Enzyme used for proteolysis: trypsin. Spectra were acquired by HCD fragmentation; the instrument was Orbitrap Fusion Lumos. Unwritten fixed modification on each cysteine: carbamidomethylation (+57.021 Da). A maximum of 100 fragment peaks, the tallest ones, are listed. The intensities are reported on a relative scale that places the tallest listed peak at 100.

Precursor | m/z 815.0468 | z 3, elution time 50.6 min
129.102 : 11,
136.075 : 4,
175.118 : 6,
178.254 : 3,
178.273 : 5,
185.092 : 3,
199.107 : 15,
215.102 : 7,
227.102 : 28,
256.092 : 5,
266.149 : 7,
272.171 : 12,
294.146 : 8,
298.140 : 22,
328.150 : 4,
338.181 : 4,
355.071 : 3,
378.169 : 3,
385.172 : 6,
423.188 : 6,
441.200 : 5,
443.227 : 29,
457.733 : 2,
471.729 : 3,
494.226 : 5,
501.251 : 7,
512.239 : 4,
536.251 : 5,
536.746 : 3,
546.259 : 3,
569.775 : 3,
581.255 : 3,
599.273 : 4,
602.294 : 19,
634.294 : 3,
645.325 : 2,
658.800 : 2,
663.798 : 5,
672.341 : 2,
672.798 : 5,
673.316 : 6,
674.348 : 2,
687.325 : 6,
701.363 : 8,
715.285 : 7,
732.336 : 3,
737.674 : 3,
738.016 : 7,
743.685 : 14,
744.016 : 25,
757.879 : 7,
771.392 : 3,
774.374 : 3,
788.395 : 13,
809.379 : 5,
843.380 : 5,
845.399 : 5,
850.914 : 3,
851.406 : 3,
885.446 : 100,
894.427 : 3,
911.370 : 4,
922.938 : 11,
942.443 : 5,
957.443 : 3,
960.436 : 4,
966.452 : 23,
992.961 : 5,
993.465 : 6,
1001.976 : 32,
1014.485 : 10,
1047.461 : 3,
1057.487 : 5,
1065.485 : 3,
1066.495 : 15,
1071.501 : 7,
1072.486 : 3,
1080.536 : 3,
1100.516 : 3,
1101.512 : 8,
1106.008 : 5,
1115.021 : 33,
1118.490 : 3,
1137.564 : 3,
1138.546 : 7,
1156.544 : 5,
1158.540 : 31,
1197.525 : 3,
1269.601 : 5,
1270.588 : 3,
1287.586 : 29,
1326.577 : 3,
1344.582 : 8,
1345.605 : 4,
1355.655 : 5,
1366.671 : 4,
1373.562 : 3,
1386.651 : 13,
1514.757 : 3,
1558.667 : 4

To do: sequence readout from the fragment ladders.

Precursor record: m/z 815.0468 | charge 3+ | neutral mass 2442.119 Da.

y ladder, read from the C-terminal end, beginning with water plus a proton (19.018):
y1 175.118: +156.100 = R
y2 338.181: +163.063 = Y
y3 501.251: +163.070 = Y
y4 602.294: +101.043 = T
y5 701.363: +99.069 = V
y6 788.395: +87.032 = S
y7 885.446: +97.051 = P
y8 1014.485: +129.039 = E
y9 1101.512: +87.027 = S
y10 1158.540: +57.028 = G
y11 1287.586: +129.046 = E
y12 1386.651: +99.065 = V
y13 1514.757: +128.106 = K
From the last y ion to the intact peptide (MH+): 928.37 = an open gap

Start at 1.007 (a proton) and follow the b series from the N-terminus:
b2 215.102: +214.095 = possibly D + V
b4 441.200: +226.098 = possibly E + P
b5 512.239: +71.039 = A
b6 599.273: +87.034 = S
b ion 1057.487: +458.214 = an open gap
b ion 1156.544: +99.057 = V
b ion 1558.667: +402.123 = an open gap

b 599.273 plus y 1514.757 differs from the neutral mass plus two protons by 330.10 = an open gap

The steps fix <gap 214.095><gap 226.098>AS<gap 330.10>KVEGSEPSVTYYR, where a mass stands for residues that they leave open.

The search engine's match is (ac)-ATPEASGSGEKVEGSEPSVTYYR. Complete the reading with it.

- (ac)-AT: calculated 214.095, observed 214.095
- PE: calculated 226.095, observed 226.098
- GSGE: calculated 330.118, observed 330.10
Whole peptide: calculated 2442.119 Da, measured 2442.119.

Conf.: 0.99
Ions assigned:
* 136.075 = imm Y
* 175.118 = y1
* 185.092 = internal-PS
* 199.107 = internal-TP
* 215.102 = b2
* 227.102 = internal-PE
* 294.146 = b3-18
* 298.140 = internal-PEA
* 328.150 = internal-TPE
* 338.181 = y2
* 385.172 = internal-PEAS
* 423.188 = b4-18
* 441.200 = b4
* 443.227 = y7^2
* 494.226 = b5-18
* 501.251 = y3
* 512.239 = b5
* 569.775 = b12-18^2
* 581.255 = b6-18
* 599.273 = b6
* 602.294 = y4
* 634.294 = b13-18^2
* 701.363 = y5
* 743.685 = y21^3
* 744.016 = y21^3 isotope
* 757.879 = y13^2
* 788.395 = y6
* 809.379 = precursor-17^3
* 850.914 = y15^2
* 885.446 = y7
* 894.427 = y16^2
* 911.370 = b10-18
* 922.938 = y17^2
* 957.443 = y18-18^2
* 966.452 = y18^2
* 992.961 = y19-18^2
* 993.465 = y19-17^2
* 1001.976 = y19^2
* 1014.485 = y8
* 1057.487 = b11
* 1066.495 = y20^2
* 1101.512 = y9
* 1106.008 = y21-18^2
* 1115.021 = y21^2
* 1138.546 = b12-18
* 1156.544 = b12
* 1158.540 = y10
* 1287.586 = y11
* 1386.651 = y12
* 1514.757 = y13
* 1558.667 = b16